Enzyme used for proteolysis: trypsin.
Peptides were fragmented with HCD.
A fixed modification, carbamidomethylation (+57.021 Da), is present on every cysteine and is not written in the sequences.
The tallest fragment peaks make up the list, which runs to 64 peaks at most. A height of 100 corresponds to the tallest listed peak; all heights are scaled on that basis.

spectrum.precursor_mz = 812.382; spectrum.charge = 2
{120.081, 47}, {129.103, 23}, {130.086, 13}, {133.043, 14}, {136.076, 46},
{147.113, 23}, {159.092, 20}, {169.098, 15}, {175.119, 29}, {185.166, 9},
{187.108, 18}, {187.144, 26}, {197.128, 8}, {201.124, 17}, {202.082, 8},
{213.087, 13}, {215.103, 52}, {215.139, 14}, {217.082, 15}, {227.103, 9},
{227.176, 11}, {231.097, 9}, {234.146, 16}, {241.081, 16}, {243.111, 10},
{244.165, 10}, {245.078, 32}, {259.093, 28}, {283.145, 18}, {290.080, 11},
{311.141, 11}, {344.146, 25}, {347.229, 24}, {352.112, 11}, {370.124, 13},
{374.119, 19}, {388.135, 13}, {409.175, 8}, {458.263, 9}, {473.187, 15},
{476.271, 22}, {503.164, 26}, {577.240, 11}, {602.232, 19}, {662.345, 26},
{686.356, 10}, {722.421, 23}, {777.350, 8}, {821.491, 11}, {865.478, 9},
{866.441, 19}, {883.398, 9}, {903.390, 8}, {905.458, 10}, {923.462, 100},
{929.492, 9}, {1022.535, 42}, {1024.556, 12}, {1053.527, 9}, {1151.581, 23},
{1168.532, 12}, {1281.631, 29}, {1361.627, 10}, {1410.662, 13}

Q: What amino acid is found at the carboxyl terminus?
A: K (lysine).

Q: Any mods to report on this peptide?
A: No, nothing to report.

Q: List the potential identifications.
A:
1) VDEEEVGGFWELSK | almost certain

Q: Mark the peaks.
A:
m/z 120.081: immonium F
m/z 129.103: y1-18
m/z 130.086: y1-17
m/z 147.113: y1
m/z 159.092: immonium W
m/z 187.108: a2
m/z 201.124: int. LS
m/z 215.103: b2
m/z 217.082: int. DE-28
m/z 231.097: int. EE-28
m/z 234.146: y2
m/z 241.081: int. EE-18
m/z 245.078: int. DE
m/z 259.093: int. EE
m/z 344.146: b3
m/z 347.229: y3
m/z 370.124: int. EEE-18
m/z 374.119: int. DEE
m/z 388.135: int. EEE
m/z 458.263: y4-18
m/z 473.187: b4
m/z 476.271: y4
m/z 503.164: int. DEEE
m/z 602.232: b5
m/z 662.345: y5
m/z 866.441: y7
m/z 905.458: y8-18
m/z 923.462: y8
m/z 1022.535: y9
m/z 1151.581: y10

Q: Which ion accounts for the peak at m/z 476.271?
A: At m/z 476.271 the ion is y4, which denotes the last 4 residues (ELSK), charge 1+.

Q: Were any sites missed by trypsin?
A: None.

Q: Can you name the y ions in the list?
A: y1, y2, y3, y4, y5, y7, y8, y9 and y10.

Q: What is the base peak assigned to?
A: For m/z 923.462, the assignment is y8: the last 8 residues (GGFWELSK), charge 1+.